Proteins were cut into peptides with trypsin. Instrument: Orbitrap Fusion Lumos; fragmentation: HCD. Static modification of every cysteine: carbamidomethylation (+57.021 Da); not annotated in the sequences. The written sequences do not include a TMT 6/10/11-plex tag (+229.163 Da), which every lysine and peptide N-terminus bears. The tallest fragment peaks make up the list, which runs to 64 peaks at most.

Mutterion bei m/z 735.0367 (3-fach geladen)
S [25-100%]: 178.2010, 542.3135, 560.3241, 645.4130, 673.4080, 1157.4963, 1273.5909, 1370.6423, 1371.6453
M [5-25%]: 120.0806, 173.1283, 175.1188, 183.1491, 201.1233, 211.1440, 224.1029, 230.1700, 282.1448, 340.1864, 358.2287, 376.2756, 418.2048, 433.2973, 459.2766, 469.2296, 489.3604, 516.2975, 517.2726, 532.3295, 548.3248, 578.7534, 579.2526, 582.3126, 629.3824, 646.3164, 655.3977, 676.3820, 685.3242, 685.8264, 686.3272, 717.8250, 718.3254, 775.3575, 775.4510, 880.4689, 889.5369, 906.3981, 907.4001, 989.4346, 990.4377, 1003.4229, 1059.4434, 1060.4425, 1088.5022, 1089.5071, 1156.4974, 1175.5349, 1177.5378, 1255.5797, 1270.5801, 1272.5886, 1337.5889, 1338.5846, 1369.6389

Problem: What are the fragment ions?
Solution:
m/z 175.1188: y1
m/z 418.2048: y3
m/z 517.2726: y4
m/z 646.3164: y5
m/z 775.3575: y6
m/z 906.3981: y7
m/z 358.2287: b2
m/z 459.2766: b3
m/z 560.3241: b4
m/z 673.4080: b5
m/z 989.4346: y8-CH4SO
m/z 1088.5022: y9-CH4SO
m/z 1175.5349: y10-CH4SO
m/z 1272.5886: y11-CH4SO
m/z 1369.6389: y12-CH4SO
m/z 542.3135: b4-H2O
m/z 655.3977: b5-H2O
m/z 532.3295: a4
m/z 645.4130: a5
m/z 282.1448: int. PPS
m/z 230.1700: whole tag
m/z 907.4001: y7 13C
m/z 1089.5071: y9-CH4SO 13C

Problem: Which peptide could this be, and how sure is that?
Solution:
#1 GATTLPPPSVM[+15.9949]MEEVNER	95%

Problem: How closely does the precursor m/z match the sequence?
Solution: +0.9 ppm, based on a calculated m/z of 735.0361.

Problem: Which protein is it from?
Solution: Flavin-containing monooxygenase 1 (Fmo1, P50285), residues 395 to 412.

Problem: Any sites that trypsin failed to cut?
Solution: Zero missed sites.

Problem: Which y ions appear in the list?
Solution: y1, y3, y4, y5, y6 and y7.